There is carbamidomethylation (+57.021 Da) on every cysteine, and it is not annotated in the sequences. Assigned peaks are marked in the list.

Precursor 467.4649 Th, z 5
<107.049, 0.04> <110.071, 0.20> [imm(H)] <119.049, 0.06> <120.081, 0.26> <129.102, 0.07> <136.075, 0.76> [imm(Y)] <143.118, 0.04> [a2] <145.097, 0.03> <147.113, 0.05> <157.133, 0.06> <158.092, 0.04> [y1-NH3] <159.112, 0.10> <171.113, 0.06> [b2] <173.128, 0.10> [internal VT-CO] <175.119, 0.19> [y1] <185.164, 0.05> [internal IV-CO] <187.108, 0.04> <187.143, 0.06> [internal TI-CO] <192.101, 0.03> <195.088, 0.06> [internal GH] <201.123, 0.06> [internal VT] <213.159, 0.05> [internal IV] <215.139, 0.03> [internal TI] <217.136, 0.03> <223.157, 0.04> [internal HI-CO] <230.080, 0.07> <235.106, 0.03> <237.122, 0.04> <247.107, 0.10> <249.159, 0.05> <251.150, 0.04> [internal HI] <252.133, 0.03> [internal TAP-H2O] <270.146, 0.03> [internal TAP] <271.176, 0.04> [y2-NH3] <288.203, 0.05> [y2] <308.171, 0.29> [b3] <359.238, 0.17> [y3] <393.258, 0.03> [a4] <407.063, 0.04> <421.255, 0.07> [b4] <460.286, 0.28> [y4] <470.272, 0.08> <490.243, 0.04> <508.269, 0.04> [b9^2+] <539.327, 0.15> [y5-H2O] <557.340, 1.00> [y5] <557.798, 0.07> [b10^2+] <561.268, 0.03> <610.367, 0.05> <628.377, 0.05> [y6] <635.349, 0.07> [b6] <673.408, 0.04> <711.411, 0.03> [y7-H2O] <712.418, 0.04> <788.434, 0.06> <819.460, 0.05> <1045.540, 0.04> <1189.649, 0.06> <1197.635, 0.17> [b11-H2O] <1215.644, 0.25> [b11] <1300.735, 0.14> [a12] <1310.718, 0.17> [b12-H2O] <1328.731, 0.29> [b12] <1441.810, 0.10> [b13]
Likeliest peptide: IGHIVDKHDVTILYTAPTAIR
Chance of being right: 99%
Molecular formula: C106H173N29O30
Calculated monoisotopic mass: 2332.2903 Da
Precursor mass error: -0.9 ppm
Explained intensity: 77%
Bonds covered: 15 of 20
Measured neutral mass: 2332.288 Da

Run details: The peptides come from proteins digested with trypsin. Data acquired on Q Exactive. Fragment m/z values are singly charged equivalents where a charge could be assigned, and as recorded otherwise.